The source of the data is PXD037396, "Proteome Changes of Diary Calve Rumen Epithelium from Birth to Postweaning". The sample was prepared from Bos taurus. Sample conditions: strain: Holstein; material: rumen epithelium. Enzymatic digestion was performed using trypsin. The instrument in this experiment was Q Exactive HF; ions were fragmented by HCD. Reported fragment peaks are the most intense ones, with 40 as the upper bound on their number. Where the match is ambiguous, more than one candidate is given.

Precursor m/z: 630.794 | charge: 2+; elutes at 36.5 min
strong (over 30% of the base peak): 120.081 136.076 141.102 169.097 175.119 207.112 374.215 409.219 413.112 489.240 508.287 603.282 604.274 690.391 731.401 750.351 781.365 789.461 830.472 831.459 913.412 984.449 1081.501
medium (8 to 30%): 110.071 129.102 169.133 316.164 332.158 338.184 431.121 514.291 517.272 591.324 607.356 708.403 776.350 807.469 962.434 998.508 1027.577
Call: C[Pyro-carbamidomethyl]EGTVTLDQVR (0.35)
Observed mass: 1259.573 Da
Fragment matches:
y1 175.119
b4-H2O 413.112
b4 431.121
y4 517.272
y6 731.401
y7 830.472